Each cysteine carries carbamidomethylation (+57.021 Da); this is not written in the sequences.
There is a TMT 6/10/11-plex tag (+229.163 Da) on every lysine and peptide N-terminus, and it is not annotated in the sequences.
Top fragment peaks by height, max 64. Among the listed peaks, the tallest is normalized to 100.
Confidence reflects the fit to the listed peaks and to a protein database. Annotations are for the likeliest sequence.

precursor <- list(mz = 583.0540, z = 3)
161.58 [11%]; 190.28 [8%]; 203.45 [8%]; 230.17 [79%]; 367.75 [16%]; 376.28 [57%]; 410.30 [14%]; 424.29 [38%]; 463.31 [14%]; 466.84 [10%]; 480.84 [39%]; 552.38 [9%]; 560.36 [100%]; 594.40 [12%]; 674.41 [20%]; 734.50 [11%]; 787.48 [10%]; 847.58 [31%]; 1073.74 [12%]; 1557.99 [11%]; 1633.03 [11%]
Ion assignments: 376.28 is y1 +K | 463.31 is y2 +S | 560.36 is y3 +P | 674.41 is y4 +N | 787.48 is y5 +L | 734.50 is b2 +KF | 367.75 is b2 2+ | 847.58 is b3 +L | 424.29 is b3 2+ | 480.84 is b4 2+ +I | 1073.74 is b5 +L | 594.40 is b6 2+ +N | 230.17 is whole tag
Sequence: KFLILNPSK
Certainty: confident
Bonds covered: 7 of 8
Protein: Serine/threonine-protein kinase MARK2 (MARK2, Q7KZI7)
Species: Homo sapiens
Measured neutral mass: 1746.140 Da
Residues the ladder does not order: K1-F2

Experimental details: The origin of the sample is Homo sapiens. Conditions of this sample: material: lysate mix of HEK293, K-562, HepG2 cells and placenta; method: kinobeads pull-down, TMT labelled. Digestion of the proteins employed trypsin.